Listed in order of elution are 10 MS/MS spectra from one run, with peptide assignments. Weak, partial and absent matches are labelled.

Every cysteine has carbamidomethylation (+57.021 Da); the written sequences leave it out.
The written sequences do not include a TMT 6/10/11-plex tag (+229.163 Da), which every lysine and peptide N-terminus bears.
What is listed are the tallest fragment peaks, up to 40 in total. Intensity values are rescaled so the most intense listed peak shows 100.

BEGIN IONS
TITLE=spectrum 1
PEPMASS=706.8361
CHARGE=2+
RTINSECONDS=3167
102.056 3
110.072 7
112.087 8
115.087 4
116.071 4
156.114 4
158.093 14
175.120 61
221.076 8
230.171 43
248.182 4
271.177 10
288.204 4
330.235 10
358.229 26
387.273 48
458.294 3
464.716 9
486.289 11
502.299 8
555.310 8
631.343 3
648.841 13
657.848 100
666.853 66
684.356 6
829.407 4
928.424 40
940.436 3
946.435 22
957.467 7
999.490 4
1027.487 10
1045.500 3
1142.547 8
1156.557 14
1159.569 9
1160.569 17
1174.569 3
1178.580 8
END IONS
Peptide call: QQS[Phospho]EEDVLR
How sure: very high
Monoisotopic mass: 1411.6547 Da | Organism: Mus musculus | Measured neutral mass: 1411.658 Da
Ion assignments: immonium E at 102.056, immonium R-17 at 112.087, y1-17 at 158.093, y1 at 175.120, tag ion at 230.171, y2-17 at 271.177, y2 at 288.204, a1 at 330.235, b1 at 358.229, y3 at 387.273, a2 at 458.294, b2 at 486.289, y4 at 502.299, b3-98 at 555.310, y5 at 631.343, prec-98^2 at 657.848, b4-98 at 684.356, y7-98 at 829.407, b6-98 at 928.424, y8-98 at 957.467, b7-98 at 1027.487

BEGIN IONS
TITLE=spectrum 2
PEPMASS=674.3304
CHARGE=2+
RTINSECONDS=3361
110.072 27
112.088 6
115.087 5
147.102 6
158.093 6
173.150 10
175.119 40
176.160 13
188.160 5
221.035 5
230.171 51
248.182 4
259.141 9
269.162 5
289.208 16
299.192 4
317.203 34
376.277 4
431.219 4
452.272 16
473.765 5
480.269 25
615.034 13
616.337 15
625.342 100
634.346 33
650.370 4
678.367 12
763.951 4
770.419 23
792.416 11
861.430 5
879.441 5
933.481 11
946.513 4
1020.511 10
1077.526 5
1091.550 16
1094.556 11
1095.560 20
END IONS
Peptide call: SYPTNS[Phospho]LTR
How sure: moderate
Other candidates: SYPTNSLT[Phospho]R - very low
Organism: Mus musculus | Measured neutral mass: 1346.646 Da
Ion assignments for the first candidate: immonium R-17 at 112.088, y1-17 at 158.093, y1 at 175.119, tag ion at 230.171, y2-17 at 259.141, a1 at 289.208, b1 at 317.203, a2 at 452.272, b2 at 480.269, prec-98^2 at 625.342, a4 at 650.370, b4 at 678.367, y7-98 at 770.419, b5 at 792.416, b6-98 at 861.430, y8-98 at 933.481

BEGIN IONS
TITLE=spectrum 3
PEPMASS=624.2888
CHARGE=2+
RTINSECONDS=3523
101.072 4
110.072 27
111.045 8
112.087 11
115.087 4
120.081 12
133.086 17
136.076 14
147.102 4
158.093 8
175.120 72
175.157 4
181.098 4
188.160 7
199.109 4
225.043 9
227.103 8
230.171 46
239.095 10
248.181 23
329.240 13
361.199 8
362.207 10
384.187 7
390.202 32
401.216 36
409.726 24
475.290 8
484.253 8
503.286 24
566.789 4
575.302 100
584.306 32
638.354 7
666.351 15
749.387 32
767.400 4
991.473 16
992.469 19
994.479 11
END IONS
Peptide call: CLYT[Phospho]PER
How sure: very high
Monoisotopic mass: 1246.5620 Da | Organism: Mus musculus | Measured neutral mass: 1246.563 Da
Ion assignments: immonium R-17 at 112.087, immonium Y at 136.076, y1-17 at 158.093, y1 at 175.120, internal PE-28 at 199.109, internal PE at 227.103, tag ion at 230.171, a1 at 362.207, y3-17 at 384.187, b1 at 390.202, y3 at 401.216, a2 at 475.290, y4-98 at 484.253, b2 at 503.286, prec-98^2 at 575.302, a3 at 638.354, b3 at 666.351, b4-98 at 749.387

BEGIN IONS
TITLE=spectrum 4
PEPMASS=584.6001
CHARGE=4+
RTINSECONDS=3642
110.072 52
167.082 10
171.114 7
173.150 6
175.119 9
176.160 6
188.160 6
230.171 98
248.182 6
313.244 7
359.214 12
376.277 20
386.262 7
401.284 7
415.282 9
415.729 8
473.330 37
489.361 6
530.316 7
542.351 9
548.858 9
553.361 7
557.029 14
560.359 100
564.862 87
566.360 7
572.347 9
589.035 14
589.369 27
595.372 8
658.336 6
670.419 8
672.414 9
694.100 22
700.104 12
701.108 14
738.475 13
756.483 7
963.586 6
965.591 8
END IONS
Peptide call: EIKPS[Phospho]EKPVSPK
How sure: high
Other candidates: EIKPSEKPVS[Phospho]PK - very low
Monoisotopic mass: 2334.3735 Da | Organism: Mus musculus | Measured neutral mass: 2334.371 Da
Ion assignments for the first candidate: tag ion at 230.171, b1 at 359.214, y1 at 376.277, b3^2 at 415.282, y2 at 473.330, y3-18 at 542.351, y6-17^2 at 548.858, y3 at 560.359, y5-18 at 738.475, y5 at 756.483

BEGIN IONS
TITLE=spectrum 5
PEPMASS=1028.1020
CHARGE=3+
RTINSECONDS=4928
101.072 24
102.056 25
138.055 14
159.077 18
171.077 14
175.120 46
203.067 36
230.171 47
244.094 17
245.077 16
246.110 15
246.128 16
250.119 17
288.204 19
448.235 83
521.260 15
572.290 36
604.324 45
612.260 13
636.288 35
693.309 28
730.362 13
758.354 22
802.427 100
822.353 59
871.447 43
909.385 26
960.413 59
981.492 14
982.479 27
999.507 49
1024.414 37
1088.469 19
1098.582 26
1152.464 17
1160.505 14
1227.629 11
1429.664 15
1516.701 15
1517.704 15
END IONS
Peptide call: M[Oxidation]GSDGESDQASGTSSDEVQS[Phospho]PTGVCLR
How sure: very high
Monoisotopic mass: 3081.2743 Da | Organism: Mus musculus | Measured neutral mass: 3081.284 Da
Ion assignments: immonium Q at 101.072, immonium E at 102.056, internal AS at 159.077, y1 at 175.120, internal SD at 203.067, tag ion at 230.171, internal DQ at 244.094, internal DE at 245.077, internal SGT at 246.110, y2 at 288.204, y3 at 448.235, b3 at 521.260, b4-64 at 572.290, y5 at 604.324, b4 at 636.288, b5 at 693.309, b6-64 at 758.354, y7 at 802.427, b6 at 822.353, y8-98 at 871.447, b7 at 909.385, b8-64 at 960.413, y9-98 at 999.507, b8 at 1024.414, b9-64 at 1088.469, y10-98 at 1098.582, b9 at 1152.464, y11-98 at 1227.629, y14-98 at 1516.701, y14-98+i at 1517.704

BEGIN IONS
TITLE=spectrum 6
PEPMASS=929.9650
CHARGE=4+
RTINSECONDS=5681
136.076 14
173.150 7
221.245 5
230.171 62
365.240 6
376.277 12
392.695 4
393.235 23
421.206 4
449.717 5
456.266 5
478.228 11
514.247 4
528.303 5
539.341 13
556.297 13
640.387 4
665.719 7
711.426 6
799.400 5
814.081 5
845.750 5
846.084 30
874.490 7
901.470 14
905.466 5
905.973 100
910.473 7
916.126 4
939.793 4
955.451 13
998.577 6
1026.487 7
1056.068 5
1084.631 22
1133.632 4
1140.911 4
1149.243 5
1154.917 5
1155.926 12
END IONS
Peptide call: YYGGGGGGGAAGGGSPGDKAEGRAS[Phospho]PLYATYK
How sure: low
Other candidates: YYGGGGGGGAAGGGS[Phospho]PGDKAEGRASPLYATYK - low
Organism: Mus musculus | Measured neutral mass: 3715.831 Da
Ion assignments for the first candidate: immonium Y at 136.076, tag ion at 230.171, a1 at 365.240, y1 at 376.277, b1 at 393.235, a2 at 528.303, y2 at 539.341, b2 at 556.297, y3 at 640.387, y4 at 711.426, y5 at 874.490, prec-98^4 at 905.466, b9 at 955.451, b10 at 1026.487, y7 at 1084.631

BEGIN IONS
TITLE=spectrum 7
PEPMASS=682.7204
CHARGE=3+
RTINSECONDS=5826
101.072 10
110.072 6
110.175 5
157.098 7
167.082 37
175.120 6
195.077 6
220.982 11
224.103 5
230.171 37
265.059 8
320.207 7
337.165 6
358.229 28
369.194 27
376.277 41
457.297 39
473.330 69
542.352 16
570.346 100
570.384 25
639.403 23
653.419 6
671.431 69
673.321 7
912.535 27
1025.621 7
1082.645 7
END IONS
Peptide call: QVLTPSGLGVQPS[Phospho]PK
How sure: very high
Monoisotopic mass: 2045.1328 Da | Organism: Mus musculus | Measured neutral mass: 2045.139 Da
Ion assignments: immonium Q at 101.072, internal GV at 157.098, tag ion at 230.171, internal PS[Phospho] at 265.059, y4-98^2 at 320.207, b1 at 358.229, y4^2 at 369.194, y1 at 376.277, b2 at 457.297, y2 at 473.330, y3-98 at 542.352, b3 at 570.384, y4-98 at 639.403, b4-18 at 653.419, b4 at 671.431, b7 at 912.535, b8 at 1025.621, b9 at 1082.645

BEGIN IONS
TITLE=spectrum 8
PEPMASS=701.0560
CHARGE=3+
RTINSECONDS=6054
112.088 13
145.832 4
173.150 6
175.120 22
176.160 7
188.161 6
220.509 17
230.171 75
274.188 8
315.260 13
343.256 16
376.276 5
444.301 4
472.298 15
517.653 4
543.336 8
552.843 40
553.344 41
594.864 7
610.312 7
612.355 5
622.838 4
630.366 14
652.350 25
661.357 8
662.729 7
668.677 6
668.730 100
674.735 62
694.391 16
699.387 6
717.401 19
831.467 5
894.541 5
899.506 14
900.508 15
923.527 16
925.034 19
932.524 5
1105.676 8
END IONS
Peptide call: IEASSVT[Phospho]PIKTFNR
How sure: very high
Monoisotopic mass: 2100.1386 Da | Organism: Mus musculus | Measured neutral mass: 2100.146 Da
Ion assignments: immonium R-17 at 112.088, y1 at 175.120, tag ion at 230.171, a1 at 315.260, b1 at 343.256, a2 at 444.301, b2 at 472.298, b3 at 543.336, y7^2 at 552.843, y7^2+i at 553.344, b4-18 at 612.355, b4 at 630.366, b5-18 at 699.387, b5 at 717.401, y5 at 894.541, b7-98 at 899.506, b7-98+i at 900.508

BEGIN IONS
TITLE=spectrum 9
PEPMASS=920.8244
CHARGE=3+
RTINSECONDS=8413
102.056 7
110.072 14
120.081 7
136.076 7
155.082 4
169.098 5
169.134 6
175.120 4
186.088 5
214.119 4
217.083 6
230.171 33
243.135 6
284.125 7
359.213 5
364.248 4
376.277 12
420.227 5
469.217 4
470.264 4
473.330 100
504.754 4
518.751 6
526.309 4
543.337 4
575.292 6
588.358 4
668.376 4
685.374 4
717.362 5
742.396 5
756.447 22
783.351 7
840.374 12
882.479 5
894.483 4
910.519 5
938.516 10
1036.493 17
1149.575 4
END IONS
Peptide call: LSS[Phospho]GEGPVLANVSELELPADPK
How sure: low
Other candidates: LS[Phospho]SGEGPVLANVSELELPADPK - low
Organism: Mus musculus | Measured neutral mass: 2759.451 Da
Ion assignments for the first candidate: immonium E at 102.056, internal GP at 155.082, internal PA at 169.098, internal AN at 186.088, internal NV at 214.119, internal SE at 217.083, tag ion at 230.171, internal EL at 243.135, internal EGP at 284.125, y1 at 376.277, y2 at 473.330, y3 at 588.358, b5-98 at 685.374, b6-98 at 742.396, y5 at 756.447, b5 at 783.351, b6 at 840.374, b8-98 at 938.516, b8 at 1036.493, b9 at 1149.575

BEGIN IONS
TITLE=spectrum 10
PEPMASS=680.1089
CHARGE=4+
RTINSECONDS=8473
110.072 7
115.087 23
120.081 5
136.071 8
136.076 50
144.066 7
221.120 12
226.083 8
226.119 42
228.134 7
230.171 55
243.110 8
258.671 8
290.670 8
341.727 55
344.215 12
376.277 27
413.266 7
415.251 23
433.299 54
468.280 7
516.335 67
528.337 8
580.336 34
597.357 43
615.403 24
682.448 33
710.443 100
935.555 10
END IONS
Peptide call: NAIS[Phospho]LPQLNQATYDSLVM[Oxidation]GK
How sure: high
Monoisotopic mass: 2716.3913 Da | Organism: Mus musculus | Measured neutral mass: 2716.406 Da
Ion assignments: immonium Y at 136.076, internal PQ at 226.119, internal LN at 228.134, tag ion at 230.171, internal NQ at 243.110, y3-64^2 at 258.671, y3^2 at 290.670, b1 at 344.215, y1 at 376.277, b2 at 415.251, y2 at 433.299, y3-64 at 516.335, b3 at 528.337, y3 at 580.336, b4-98 at 597.357, y4-64 at 615.403, b5-98 at 710.443, b7-98 at 935.555

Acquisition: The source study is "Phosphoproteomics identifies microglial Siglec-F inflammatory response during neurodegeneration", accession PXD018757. The sample was taken from Mus musculus. The protein sample was treated with trypsin for digestion. MS2 fragmentation method: HCD.